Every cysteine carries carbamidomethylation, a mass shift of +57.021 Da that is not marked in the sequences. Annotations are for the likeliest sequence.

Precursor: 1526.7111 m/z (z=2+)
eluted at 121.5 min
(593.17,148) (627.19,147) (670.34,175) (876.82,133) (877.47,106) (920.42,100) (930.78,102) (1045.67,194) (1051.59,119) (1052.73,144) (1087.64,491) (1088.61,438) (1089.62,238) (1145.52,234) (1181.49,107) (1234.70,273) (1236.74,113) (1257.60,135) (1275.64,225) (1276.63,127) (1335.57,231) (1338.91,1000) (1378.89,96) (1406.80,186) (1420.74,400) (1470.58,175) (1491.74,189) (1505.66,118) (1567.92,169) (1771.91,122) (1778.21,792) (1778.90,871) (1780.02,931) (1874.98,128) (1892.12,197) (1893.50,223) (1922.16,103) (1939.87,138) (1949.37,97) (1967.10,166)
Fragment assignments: [(1087.64, "y9"), (1234.70, "y10 +F"), (1406.80, "y12 +AT"), (1275.64, "b11"), (1145.52, "b10-NH3"), (1257.60, "b11-H2O"), (1276.63, "b11 isotope")]
Hits:
1) TLYPEVSEQDLPNCATFPNQMIEYGK(+8) (possible)
Observed mass: 3051.408 Da

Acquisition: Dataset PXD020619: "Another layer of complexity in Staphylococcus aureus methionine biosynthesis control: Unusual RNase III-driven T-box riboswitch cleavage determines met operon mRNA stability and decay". The biological material was derived from Staphylococcus aureus subsp. aureus str. Newman. Digestion: trypsin. MS/MS fragmentation: CID. Fragment tolerance: 0.5 m/z.